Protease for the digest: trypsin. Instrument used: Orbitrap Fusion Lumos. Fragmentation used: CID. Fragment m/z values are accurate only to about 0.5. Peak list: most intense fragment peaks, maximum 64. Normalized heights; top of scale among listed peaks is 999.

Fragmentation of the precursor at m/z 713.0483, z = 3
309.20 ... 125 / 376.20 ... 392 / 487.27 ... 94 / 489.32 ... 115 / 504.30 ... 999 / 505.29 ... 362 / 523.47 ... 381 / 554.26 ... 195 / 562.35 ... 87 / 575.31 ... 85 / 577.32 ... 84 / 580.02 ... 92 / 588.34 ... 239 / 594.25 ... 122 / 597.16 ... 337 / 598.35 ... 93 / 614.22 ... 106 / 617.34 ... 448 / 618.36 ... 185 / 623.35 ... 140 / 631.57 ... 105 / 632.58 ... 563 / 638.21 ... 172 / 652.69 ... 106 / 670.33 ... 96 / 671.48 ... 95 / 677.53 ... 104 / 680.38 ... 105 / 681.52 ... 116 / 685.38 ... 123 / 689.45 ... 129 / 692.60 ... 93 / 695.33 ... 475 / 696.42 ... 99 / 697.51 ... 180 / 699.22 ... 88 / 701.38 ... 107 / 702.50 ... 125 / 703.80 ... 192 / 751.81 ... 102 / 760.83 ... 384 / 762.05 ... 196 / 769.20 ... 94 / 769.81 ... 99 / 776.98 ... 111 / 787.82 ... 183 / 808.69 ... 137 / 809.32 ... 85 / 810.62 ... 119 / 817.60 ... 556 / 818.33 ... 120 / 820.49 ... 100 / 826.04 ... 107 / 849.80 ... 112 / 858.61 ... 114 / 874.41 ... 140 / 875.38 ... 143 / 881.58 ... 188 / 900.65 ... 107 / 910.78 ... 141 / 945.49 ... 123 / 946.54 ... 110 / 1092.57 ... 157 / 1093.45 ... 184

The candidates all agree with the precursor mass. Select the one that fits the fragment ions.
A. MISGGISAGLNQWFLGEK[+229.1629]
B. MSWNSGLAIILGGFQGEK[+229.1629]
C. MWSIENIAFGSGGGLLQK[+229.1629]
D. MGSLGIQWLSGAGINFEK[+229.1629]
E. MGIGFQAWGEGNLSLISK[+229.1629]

Answer: C (MWSIENIAFGSGGGLLQK[+229.1629]). Matched fragment ions of the b and y series: 6 for A, 4 for B, 14 for C, 6 for D and 3 for E.

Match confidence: 99%
Fragment ions:
- 504.30: y2
- 632.58: y11²⁺
- 817.60: b16²⁺
- 695.33: b14-H2O²⁺
- 617.34: y3
- 376.20: y1
- 760.83: b15²⁺
- 523.47: y9²⁺
- 505.29: y2 isotope
- 597.16: y10²⁺
- 881.58: b17²⁺
- 618.36: y3 isotope
- 1092.57: b9
- 910.78: y16²⁺
- 874.41: b7
- 309.20: y3²⁺
- 945.49: b8
- 810.62: y14²⁺
- 487.27: y2-NH3
- 575.31: b10²⁺